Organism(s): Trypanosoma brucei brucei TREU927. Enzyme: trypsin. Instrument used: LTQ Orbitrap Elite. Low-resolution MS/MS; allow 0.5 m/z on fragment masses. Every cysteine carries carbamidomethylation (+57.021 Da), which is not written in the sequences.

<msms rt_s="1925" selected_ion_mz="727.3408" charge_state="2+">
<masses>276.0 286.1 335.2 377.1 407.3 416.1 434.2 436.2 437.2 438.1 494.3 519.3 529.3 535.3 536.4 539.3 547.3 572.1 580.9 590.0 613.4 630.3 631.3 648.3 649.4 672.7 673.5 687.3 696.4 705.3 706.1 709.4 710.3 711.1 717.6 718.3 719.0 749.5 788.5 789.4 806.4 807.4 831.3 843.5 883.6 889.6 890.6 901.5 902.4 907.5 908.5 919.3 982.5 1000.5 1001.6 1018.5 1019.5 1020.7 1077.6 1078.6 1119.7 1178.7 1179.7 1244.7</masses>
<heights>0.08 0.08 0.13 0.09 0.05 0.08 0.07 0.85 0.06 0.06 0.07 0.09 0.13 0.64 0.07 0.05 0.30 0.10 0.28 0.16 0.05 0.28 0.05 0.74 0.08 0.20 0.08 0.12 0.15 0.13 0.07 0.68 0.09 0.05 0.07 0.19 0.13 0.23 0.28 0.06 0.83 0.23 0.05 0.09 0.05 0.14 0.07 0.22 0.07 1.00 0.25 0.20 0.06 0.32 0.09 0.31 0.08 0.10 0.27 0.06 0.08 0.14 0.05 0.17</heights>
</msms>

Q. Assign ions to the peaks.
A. y2+ +CR (335.2), y3+ +T (436.2), y4+ +V (535.3), y6+ +TL (749.5), y7+ +G (806.4), y8+ +T (907.5), y9+ +L (1020.7), y10+ +G (1077.6), y10++ (539.3), y11+ +T (1178.7), y11++ (590.0), b2+ +DC (276.0), b3+ +T (377.1), b4+ +G (434.2), b5+ +L (547.3), b7+ +TG (705.3), b9+ +TL (919.3), b10+ +V (1018.5), b11+ +T (1119.7), y11-H2O++ (580.9), b4-H2O+ (416.1), b5-H2O+ (529.3), b6-H2O+ (630.3), b7-H2O+ (687.3), b9-H2O+ (901.5), b10-H2O+ (1000.5), a5+ (519.3), b6+ or y5+ (648.3), p-H2O++ (718.3), y3+ isotope (437.2), y4+ isotope (536.4), b7+ isotope (706.1), y7+ isotope (807.4), b9-H2O+ isotope (902.4), y8+ isotope (908.5), b10-H2O+ isotope (1001.6), b10+ isotope (1019.5), y10+ isotope (1078.6), y11+ isotope (1179.7)

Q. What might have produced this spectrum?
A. DCTGLTGTLVTCR - 99%

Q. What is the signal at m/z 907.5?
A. m/z 907.5 is due to y8+, that is, the last 8 residues (TGTLVTCR), charge 1+.